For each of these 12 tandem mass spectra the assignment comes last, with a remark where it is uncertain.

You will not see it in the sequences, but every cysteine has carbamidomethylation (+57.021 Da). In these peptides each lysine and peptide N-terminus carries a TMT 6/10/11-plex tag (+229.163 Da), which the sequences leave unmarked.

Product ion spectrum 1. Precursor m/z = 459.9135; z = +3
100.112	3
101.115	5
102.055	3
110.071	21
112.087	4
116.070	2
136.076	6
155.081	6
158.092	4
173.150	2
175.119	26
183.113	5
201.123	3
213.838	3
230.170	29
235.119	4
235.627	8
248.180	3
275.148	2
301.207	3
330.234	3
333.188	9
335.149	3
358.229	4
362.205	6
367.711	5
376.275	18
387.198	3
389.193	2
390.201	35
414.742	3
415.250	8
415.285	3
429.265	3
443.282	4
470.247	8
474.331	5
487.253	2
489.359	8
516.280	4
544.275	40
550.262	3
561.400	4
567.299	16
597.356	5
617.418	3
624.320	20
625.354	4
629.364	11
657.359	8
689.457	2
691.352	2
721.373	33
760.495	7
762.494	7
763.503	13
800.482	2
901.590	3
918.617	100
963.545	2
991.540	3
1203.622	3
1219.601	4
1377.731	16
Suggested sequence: CPGIPGPHGTR (99%)
Species: Homo sapiens
Neutral mass: 1376.719 Da
What each peak is:
100.112	3 none
101.115	5 none
102.055	3 none
110.071	21 immonium H
112.087	4 immonium R-17
116.070	2 none
136.076	6 none
155.081	6 internal-PG
158.092	4 y1-17
173.150	2 none
175.119	26 y1
183.113	5 none
201.123	3 none
213.838	3 none
230.170	29 whole tag
235.119	4 internal-PH
235.627	8 y4(2+)
248.180	3 none
275.148	2 y5-18(2+)
301.207	3 none
330.234	3 none
333.188	9 y3
335.149	3 none
358.229	4 none
362.205	6 a1
367.711	5 none
376.275	18 none
387.198	3 none
389.193	2 internal-PGPH
390.201	35 b1
414.742	3 none
415.250	8 none
415.285	3 none
429.265	3 none
443.282	4 none
470.247	8 y4
474.331	5 none
487.253	2 b2
489.359	8 none
516.280	4 a3
544.275	40 b3
550.262	3 none
561.400	4 none
567.299	16 y5
597.356	5 none
617.418	3 none
624.320	20 y6
625.354	4 none
629.364	11 a4
657.359	8 b4
689.457	2 none
691.352	2 none
721.373	33 y7
760.495	7 none
762.494	7 none
763.503	13 none
800.482	2 none
901.590	3 none
918.617	100 none
963.545	2 none
991.540	3 none
1203.622	3 b10
1219.601	4 none
1377.731	16 precursor

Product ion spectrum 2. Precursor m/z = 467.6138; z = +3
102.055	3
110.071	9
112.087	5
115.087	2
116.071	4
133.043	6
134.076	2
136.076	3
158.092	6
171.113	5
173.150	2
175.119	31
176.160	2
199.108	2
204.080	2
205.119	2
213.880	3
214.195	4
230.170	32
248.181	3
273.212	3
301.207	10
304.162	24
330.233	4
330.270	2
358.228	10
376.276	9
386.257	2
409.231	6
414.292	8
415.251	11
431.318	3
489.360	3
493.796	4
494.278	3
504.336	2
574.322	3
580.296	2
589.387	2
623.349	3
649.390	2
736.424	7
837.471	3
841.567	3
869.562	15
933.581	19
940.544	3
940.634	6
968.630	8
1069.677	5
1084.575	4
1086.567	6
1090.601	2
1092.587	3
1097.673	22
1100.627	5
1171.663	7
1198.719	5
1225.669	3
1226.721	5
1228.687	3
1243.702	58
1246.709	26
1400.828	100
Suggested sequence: ANPKVEER (99%)
Species: Homo sapiens
Neutral mass: 1399.820 Da
What each peak is:
102.055	3 immonium E
110.071	9 none
112.087	5 immonium R-17
115.087	2 none
116.071	4 none
133.043	6 none
134.076	2 none
136.076	3 none
158.092	6 y1-17
171.113	5 none
173.150	2 none
175.119	31 y1
176.160	2 none
199.108	2 none
204.080	2 none
205.119	2 none
213.880	3 none
214.195	4 none
230.170	32 whole tag
248.181	3 none
273.212	3 a1
301.207	10 b1
304.162	24 y2
330.233	4 none
330.270	2 none
358.228	10 none
376.276	9 none
386.257	2 none
409.231	6 none
414.292	8 none
415.251	11 b2
431.318	3 none
489.360	3 none
493.796	4 y6(2+)
494.278	3 none
504.336	2 none
574.322	3 none
580.296	2 none
589.387	2 none
623.349	3 none
649.390	2 none
736.424	7 none
837.471	3 none
841.567	3 a4
869.562	15 b4
933.581	19 none
940.544	3 none
940.634	6 a5
968.630	8 b5
1069.677	5 a6
1084.575	4 none
1086.567	6 none
1090.601	2 none
1092.587	3 none
1097.673	22 b6
1100.627	5 y7
1171.663	7 none
1198.719	5 a7
1225.669	3 none
1226.721	5 b7
1228.687	3 none
1243.702	58 none
1246.709	26 none
1400.828	100 precursor

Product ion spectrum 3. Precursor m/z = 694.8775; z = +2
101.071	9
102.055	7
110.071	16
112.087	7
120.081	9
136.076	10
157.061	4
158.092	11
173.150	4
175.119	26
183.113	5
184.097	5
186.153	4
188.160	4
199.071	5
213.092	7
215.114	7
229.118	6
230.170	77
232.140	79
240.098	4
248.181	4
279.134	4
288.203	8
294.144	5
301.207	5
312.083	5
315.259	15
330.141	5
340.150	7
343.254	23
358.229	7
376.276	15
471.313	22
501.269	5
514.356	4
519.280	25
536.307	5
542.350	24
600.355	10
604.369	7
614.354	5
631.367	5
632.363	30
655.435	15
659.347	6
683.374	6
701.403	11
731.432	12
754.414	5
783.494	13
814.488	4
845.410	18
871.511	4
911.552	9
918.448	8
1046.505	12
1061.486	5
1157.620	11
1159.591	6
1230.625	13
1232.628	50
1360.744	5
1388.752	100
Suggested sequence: LQALQQMDGR (99%)
Species: Homo sapiens
Neutral mass: 1387.740 Da
What each peak is:
101.071	9 immonium Q
102.055	7 none
110.071	16 none
112.087	7 immonium R-17
120.081	9 none
136.076	10 none
157.061	4 none
158.092	11 y1-17
173.150	4 none
175.119	26 y1
183.113	5 none
184.097	5 none
186.153	4 none
188.160	4 none
199.071	5 none
213.092	7 none
215.114	7 y2-17
229.118	6 none
230.170	77 whole tag
232.140	79 y2
240.098	4 none
248.181	4 none
279.134	4 none
288.203	8 none
294.144	5 none
301.207	5 none
312.083	5 none
315.259	15 a1
330.141	5 y3-17
340.150	7 none
343.254	23 b1
358.229	7 none
376.276	15 none
471.313	22 b2
501.269	5 none
514.356	4 a3
519.280	25 none
536.307	5 none
542.350	24 b3
600.355	10 none
604.369	7 none
614.354	5 none
631.367	5 none
632.363	30 none
655.435	15 b4
659.347	6 none
683.374	6 none
701.403	11 none
731.432	12 none
754.414	5 none
783.494	13 b5
814.488	4 none
845.410	18 none
871.511	4 none
911.552	9 b6
918.448	8 y8
1046.505	12 y9
1061.486	5 none
1157.620	11 b8
1159.591	6 none
1230.625	13 none
1232.628	50 none
1360.744	5 none
1388.752	100 precursor

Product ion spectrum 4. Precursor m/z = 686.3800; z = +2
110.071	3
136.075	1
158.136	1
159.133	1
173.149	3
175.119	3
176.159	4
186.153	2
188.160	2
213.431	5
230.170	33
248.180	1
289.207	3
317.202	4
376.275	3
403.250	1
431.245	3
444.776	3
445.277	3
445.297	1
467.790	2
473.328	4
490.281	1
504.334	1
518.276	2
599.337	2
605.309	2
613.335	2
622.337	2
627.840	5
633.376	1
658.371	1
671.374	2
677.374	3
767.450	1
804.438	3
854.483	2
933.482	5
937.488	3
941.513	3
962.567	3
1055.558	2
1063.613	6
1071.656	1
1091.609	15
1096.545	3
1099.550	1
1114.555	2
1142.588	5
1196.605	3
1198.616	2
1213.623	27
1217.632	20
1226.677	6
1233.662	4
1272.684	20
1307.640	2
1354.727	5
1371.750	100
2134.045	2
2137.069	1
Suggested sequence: SNSSKEYV (90%)
Species: Homo sapiens
Neutral mass: 1370.745 Da
What each peak is:
110.071	3 none
136.075	1 immonium Y
158.136	1 none
159.133	1 none
173.149	3 none
175.119	3 none
176.159	4 none
186.153	2 none
188.160	2 none
213.431	5 none
230.170	33 whole tag
248.180	1 none
289.207	3 a1
317.202	4 b1
376.275	3 none
403.250	1 a2
431.245	3 b2
444.776	3 none
445.277	3 none
445.297	1 none
467.790	2 none
473.328	4 none
490.281	1 a3
504.334	1 none
518.276	2 b3
599.337	2 none
605.309	2 b4
613.335	2 none
622.337	2 none
627.840	5 b7(2+)
633.376	1 none
658.371	1 none
671.374	2 none
677.374	3 precursor-18(2+)
767.450	1 y4
804.438	3 none
854.483	2 y5
933.482	5 none
937.488	3 none
941.513	3 y6
962.567	3 b5
1055.558	2 y7
1063.613	6 a6
1071.656	1 none
1091.609	15 b6
1096.545	3 none
1099.550	1 none
1114.555	2 none
1142.588	5 none
1196.605	3 none
1198.616	2 none
1213.623	27 none
1217.632	20 none
1226.677	6 none
1233.662	4 none
1272.684	20 none
1307.640	2 none
1354.727	5 none
1371.750	100 precursor
2134.045	2 none
2137.069	1 none

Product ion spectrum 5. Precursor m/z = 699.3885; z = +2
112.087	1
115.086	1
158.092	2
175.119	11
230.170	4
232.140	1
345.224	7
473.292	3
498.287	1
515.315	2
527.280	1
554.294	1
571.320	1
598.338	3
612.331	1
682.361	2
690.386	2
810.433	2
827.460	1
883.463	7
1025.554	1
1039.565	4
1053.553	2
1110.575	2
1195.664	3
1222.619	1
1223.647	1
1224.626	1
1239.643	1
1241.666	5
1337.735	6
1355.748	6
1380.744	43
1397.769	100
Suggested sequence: ERPSQPEGLR (99%)
Species: Homo sapiens
Neutral mass: 1396.762 Da
What each peak is:
112.087	1 immonium R-17
115.086	1 none
158.092	2 y1-17
175.119	11 y1
230.170	4 whole tag
232.140	1 none
345.224	7 y3
473.292	3 none
498.287	1 b2-17
515.315	2 b2
527.280	1 b7(2+)
554.294	1 y5-17
571.320	1 y5
598.338	3 none
612.331	1 b9(2+)
682.361	2 none
690.386	2 precursor-18(2+)
810.433	2 b5-17
827.460	1 b5
883.463	7 y8
1025.554	1 a7
1039.565	4 y9
1053.553	2 b7
1110.575	2 b8
1195.664	3 none
1222.619	1 none
1223.647	1 none
1224.626	1 none
1239.643	1 none
1241.666	5 none
1337.735	6 none
1355.748	6 none
1380.744	43 none
1397.769	100 precursor

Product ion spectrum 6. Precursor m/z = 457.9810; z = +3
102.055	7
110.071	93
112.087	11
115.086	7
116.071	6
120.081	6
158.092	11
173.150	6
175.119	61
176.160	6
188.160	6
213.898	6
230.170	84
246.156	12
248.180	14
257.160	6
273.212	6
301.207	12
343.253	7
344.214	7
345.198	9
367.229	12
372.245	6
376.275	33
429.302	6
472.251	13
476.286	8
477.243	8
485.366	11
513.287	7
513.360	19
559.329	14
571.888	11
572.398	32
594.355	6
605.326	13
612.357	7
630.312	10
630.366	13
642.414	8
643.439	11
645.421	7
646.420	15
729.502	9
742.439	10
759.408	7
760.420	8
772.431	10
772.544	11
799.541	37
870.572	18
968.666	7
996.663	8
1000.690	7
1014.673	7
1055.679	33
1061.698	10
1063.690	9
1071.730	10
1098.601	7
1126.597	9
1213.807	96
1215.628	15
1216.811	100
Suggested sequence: AAKAPVK (90%)
Neutral mass: 1370.921 Da
What each peak is:
102.055	7 none
110.071	93 none
112.087	11 none
115.086	7 none
116.071	6 none
120.081	6 none
158.092	11 none
173.150	6 none
175.119	61 none
176.160	6 none
188.160	6 none
213.898	6 none
230.170	84 whole tag
246.156	12 none
248.180	14 none
257.160	6 none
273.212	6 a1
301.207	12 b1
343.253	7 none
344.214	7 none
345.198	9 none
367.229	12 none
372.245	6 b2
376.275	33 y1
429.302	6 none
472.251	13 none
476.286	8 none
477.243	8 none
485.366	11 none
513.287	7 none
513.360	19 none
559.329	14 none
571.888	11 none
572.398	32 y3
594.355	6 none
605.326	13 none
612.357	7 none
630.312	10 none
630.366	13 none
642.414	8 none
643.439	11 y4
645.421	7 none
646.420	15 none
729.502	9 b3
742.439	10 none
759.408	7 none
760.420	8 none
772.431	10 none
772.544	11 none
799.541	37 none
870.572	18 none
968.666	7 a6
996.663	8 b6
1000.690	7 y5
1014.673	7 none
1055.679	33 none
1061.698	10 none
1063.690	9 none
1071.730	10 y6
1098.601	7 none
1126.597	9 none
1213.807	96 none
1215.628	15 none
1216.811	100 none

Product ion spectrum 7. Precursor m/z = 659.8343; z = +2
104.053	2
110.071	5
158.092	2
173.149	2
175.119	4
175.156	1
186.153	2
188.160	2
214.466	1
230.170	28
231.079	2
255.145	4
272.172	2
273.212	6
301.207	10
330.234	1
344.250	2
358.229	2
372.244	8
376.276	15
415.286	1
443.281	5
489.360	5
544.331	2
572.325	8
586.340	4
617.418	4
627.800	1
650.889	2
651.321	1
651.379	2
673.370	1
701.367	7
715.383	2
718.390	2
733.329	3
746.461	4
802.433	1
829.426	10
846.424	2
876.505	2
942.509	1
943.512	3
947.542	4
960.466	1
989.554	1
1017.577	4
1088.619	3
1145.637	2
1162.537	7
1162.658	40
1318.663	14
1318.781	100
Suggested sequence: QLDEMNSPR (90%)
Species: Homo sapiens
Neutral mass: 1317.654 Da
What each peak is:
104.053	2 immonium M
110.071	5 none
158.092	2 y1-17
173.149	2 none
175.119	4 y1
175.156	1 none
186.153	2 none
188.160	2 none
214.466	1 none
230.170	28 whole tag
231.079	2 none
255.145	4 y2-17
272.172	2 y2
273.212	6 none
301.207	10 none
330.234	1 a1
344.250	2 none
358.229	2 b1
372.244	8 none
376.276	15 none
415.286	1 none
443.281	5 none
489.360	5 none
544.331	2 none
572.325	8 none
586.340	4 b3
617.418	4 none
627.800	1 none
650.889	2 none
651.321	1 precursor-17(2+)
651.379	2 none
673.370	1 none
701.367	7 none
715.383	2 b4
718.390	2 none
733.329	3 y6
746.461	4 none
802.433	1 none
829.426	10 none
846.424	2 b5
876.505	2 none
942.509	1 none
943.512	3 none
947.542	4 none
960.466	1 b6
989.554	1 none
1017.577	4 none
1088.619	3 none
1145.637	2 none
1162.537	7 none
1162.658	40 none
1318.663	14 precursor
1318.781	100 none

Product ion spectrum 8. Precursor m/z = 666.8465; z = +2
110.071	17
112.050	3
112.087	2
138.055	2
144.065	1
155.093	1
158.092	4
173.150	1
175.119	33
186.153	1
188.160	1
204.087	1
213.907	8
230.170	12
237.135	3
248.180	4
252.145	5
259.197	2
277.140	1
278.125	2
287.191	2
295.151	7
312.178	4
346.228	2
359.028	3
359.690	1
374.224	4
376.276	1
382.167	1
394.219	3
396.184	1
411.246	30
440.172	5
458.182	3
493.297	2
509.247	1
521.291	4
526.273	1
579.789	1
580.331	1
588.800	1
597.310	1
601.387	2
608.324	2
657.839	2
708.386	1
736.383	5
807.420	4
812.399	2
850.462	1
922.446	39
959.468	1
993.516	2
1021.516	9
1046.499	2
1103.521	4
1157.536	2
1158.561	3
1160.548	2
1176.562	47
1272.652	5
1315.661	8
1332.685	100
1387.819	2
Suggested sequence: GSFSQADVHR (99%)
Species: Homo sapiens
Neutral mass: 1331.678 Da
What each peak is:
110.071	17 immonium H
112.050	3 none
112.087	2 immonium R-17
138.055	2 none
144.065	1 none
155.093	1 none
158.092	4 y1-17
173.150	1 none
175.119	33 y1
186.153	1 none
188.160	1 none
204.087	1 none
213.907	8 none
230.170	12 whole tag
237.135	3 internal-VH
248.180	4 none
252.145	5 none
259.197	2 a1
277.140	1 none
278.125	2 none
287.191	2 b1
295.151	7 y2-17
312.178	4 y2
346.228	2 a2
359.028	3 none
359.690	1 none
374.224	4 b2
376.276	1 none
382.167	1 none
394.219	3 y3-17
396.184	1 none
411.246	30 y3
440.172	5 none
458.182	3 none
493.297	2 a3
509.247	1 y4-17
521.291	4 b3
526.273	1 y4
579.789	1 b9(2+)
580.331	1 a4
588.800	1 none
597.310	1 y5
601.387	2 none
608.324	2 b4
657.839	2 precursor-18(2+)
708.386	1 a5
736.383	5 b5
807.420	4 b6
812.399	2 y7
850.462	1 none
922.446	39 b7
959.468	1 y8
993.516	2 a8
1021.516	9 b8
1046.499	2 y9
1103.521	4 none
1157.536	2 none
1158.561	3 none
1160.548	2 none
1176.562	47 none
1272.652	5 none
1315.661	8 none
1332.685	100 precursor
1387.819	2 none

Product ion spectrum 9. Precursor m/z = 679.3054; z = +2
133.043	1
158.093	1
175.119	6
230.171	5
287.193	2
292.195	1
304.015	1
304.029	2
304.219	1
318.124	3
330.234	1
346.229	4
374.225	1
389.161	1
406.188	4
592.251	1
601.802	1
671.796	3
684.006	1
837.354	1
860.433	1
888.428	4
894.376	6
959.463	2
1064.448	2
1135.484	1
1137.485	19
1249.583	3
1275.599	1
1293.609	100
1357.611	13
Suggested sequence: GSM[+15.9949]GTSGEACR (90%)
Species: Homo sapiens
Neutral mass: 1356.596 Da
What each peak is:
133.043	1 immonium C(cam)
158.093	1 y1-17
175.119	6 y1
230.171	5 whole tag
287.193	2 b1
292.195	1 none
304.015	1 none
304.029	2 none
304.219	1 none
318.124	3 y2-17
330.234	1 none
346.229	4 a2
374.225	1 b2
389.161	1 y3-17
406.188	4 y3
592.251	1 y5
601.802	1 none
671.796	3 none
684.006	1 none
837.354	1 y8
860.433	1 none
888.428	4 b8-64
894.376	6 none
959.463	2 b9-64
1064.448	2 none
1135.484	1 none
1137.485	19 none
1249.583	3 none
1275.599	1 none
1293.609	100 none
1357.611	13 precursor

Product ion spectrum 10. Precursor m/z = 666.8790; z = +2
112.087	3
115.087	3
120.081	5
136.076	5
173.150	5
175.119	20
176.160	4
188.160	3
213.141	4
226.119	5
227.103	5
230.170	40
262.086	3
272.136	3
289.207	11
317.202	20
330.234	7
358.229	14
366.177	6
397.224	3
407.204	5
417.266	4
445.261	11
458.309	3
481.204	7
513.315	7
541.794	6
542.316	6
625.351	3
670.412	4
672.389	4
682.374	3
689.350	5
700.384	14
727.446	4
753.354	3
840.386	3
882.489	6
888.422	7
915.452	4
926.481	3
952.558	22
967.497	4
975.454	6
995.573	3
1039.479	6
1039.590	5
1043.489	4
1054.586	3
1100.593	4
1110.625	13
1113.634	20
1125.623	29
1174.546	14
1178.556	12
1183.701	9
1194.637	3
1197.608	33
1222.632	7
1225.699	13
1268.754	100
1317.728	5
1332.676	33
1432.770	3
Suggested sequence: SPQM[+15.9949]VSAIVR (90%)
Species: Homo sapiens
Neutral mass: 1331.743 Da
What each peak is:
112.087	3 immonium R-17
115.087	3 none
120.081	5 none
136.076	5 none
173.150	5 none
175.119	20 y1
176.160	4 none
188.160	3 none
213.141	4 none
226.119	5 none
227.103	5 none
230.170	40 whole tag
262.086	3 none
272.136	3 none
289.207	11 a1
317.202	20 b1
330.234	7 none
358.229	14 none
366.177	6 none
397.224	3 none
407.204	5 none
417.266	4 none
445.261	11 none
458.309	3 y4
481.204	7 none
513.315	7 none
541.794	6 none
542.316	6 b3
625.351	3 b4-64
670.412	4 none
672.389	4 none
682.374	3 none
689.350	5 b4
700.384	14 none
727.446	4 y7-64
753.354	3 none
840.386	3 none
882.489	6 b7-64
888.422	7 none
915.452	4 none
926.481	3 none
952.558	22 y9-64
967.497	4 none
975.454	6 none
995.573	3 b8-64
1039.479	6 none
1039.590	5 none
1043.489	4 none
1054.586	3 none
1100.593	4 none
1110.625	13 none
1113.634	20 none
1125.623	29 none
1174.546	14 none
1178.556	12 none
1183.701	9 none
1194.637	3 none
1197.608	33 none
1222.632	7 none
1225.699	13 none
1268.754	100 none
1317.728	5 none
1332.676	33 none
1432.770	3 none

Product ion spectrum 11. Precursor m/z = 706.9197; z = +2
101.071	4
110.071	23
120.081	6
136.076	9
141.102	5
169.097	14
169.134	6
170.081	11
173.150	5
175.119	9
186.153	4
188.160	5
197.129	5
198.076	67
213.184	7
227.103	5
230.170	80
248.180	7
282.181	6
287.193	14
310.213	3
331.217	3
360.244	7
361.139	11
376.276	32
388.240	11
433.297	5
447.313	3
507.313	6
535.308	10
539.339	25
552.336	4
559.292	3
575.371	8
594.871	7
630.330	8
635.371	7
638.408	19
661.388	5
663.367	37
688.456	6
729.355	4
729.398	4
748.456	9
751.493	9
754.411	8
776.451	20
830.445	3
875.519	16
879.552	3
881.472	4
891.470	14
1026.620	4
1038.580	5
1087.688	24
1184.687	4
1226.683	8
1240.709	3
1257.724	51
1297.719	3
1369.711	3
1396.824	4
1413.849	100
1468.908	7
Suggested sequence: GFGGIYGVGK (90%)
Species: Homo sapiens
Neutral mass: 1411.825 Da
What each peak is:
101.071	4 none
110.071	23 none
120.081	6 immonium F
136.076	9 immonium Y
141.102	5 none
169.097	14 none
169.134	6 none
170.081	11 none
173.150	5 none
175.119	9 none
186.153	4 none
188.160	5 none
197.129	5 none
198.076	67 none
213.184	7 none
227.103	5 none
230.170	80 whole tag
248.180	7 none
282.181	6 none
287.193	14 b1
310.213	3 none
331.217	3 none
360.244	7 none
361.139	11 none
376.276	32 y1
388.240	11 none
433.297	5 y2
447.313	3 none
507.313	6 none
535.308	10 none
539.339	25 none
552.336	4 none
559.292	3 none
575.371	8 none
594.871	7 none
630.330	8 none
635.371	7 none
638.408	19 none
661.388	5 b5
663.367	37 none
688.456	6 none
729.355	4 none
729.398	4 none
748.456	9 none
751.493	9 none
754.411	8 none
776.451	20 none
830.445	3 none
875.519	16 none
879.552	3 none
881.472	4 b7
891.470	14 none
1026.620	4 none
1038.580	5 none
1087.688	24 none
1184.687	4 none
1226.683	8 none
1240.709	3 none
1257.724	51 none
1297.719	3 none
1369.711	3 none
1396.824	4 none
1413.849	100 none
1468.908	7 none

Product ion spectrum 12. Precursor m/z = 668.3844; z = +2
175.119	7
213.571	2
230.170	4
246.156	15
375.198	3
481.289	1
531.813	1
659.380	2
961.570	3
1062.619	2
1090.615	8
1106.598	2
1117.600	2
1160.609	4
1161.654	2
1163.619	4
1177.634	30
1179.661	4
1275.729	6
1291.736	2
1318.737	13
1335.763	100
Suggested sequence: GKSTEEAR (70%); GKTESEAR (20%)
The evidence is split between these peptides.
Neutral mass: 1334.754 Da
What each peak is under the best match:
175.119	7 y1
213.571	2 none
230.170	4 whole tag
246.156	15 y2
375.198	3 y3
481.289	1 b5(2+)
531.813	1 none
659.380	2 precursor-18(2+)
961.570	3 b5
1062.619	2 a6
1090.615	8 b6
1106.598	2 none
1117.600	2 none
1160.609	4 none
1161.654	2 b7
1163.619	4 none
1177.634	30 none
1179.661	4 none
1275.729	6 none
1291.736	2 none
1318.737	13 none
1335.763	100 precursor

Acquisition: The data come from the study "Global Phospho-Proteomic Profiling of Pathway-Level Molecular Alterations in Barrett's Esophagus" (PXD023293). Species: Homo sapiens. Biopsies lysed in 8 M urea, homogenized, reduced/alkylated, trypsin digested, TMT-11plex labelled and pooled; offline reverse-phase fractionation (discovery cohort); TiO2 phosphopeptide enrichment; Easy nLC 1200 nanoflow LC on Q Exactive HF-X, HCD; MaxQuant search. The sample was digested using trypsin. The mass spectrometer used for acquisition was Q Exactive HF-X. Multiply charged fragments may be listed at their singly charged m/z, since the data were charge-deconvoluted.